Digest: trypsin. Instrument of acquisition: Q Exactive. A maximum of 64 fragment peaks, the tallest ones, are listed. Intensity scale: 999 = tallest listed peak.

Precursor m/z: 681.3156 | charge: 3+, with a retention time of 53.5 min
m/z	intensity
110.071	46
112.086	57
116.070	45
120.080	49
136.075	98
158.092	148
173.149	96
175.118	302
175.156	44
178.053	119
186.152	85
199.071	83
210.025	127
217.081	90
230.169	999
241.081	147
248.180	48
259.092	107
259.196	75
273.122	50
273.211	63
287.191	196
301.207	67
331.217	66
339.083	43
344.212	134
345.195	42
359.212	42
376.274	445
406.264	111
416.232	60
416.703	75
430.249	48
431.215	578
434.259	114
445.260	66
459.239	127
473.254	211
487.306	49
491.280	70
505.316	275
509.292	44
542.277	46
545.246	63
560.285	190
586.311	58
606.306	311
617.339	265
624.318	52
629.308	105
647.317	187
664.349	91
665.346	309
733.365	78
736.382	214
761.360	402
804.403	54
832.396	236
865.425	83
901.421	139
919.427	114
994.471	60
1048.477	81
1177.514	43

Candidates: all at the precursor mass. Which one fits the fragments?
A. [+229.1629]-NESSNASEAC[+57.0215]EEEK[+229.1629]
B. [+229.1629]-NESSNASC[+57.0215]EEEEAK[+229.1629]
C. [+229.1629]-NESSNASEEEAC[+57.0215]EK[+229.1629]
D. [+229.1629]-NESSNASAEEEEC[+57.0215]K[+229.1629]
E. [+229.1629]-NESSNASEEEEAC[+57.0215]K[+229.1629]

C = [+229.1629]-NESSNASEEEAC[+57.0215]EK[+229.1629]. In terms of matched b and y ions, the counts are 11 for A, 8 for B, 15 for C, 9 for D and 13 for E.

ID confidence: 99%
Peak labels:
ion	m/z
tag ion	230.169
y1	376.274
b5	761.360
y3	665.346
y2	505.316
b6	832.396
y4	736.382
b2	473.254
b3	560.285
b4	647.317
b7-18	901.421
b1	344.212
b7	919.427
b4-18	629.308
y5	865.425
b8	1048.477
a5	733.365
a2	445.260
y6	994.471
a6	804.403
y2-18	487.306
b3-18	542.277
b9	1177.514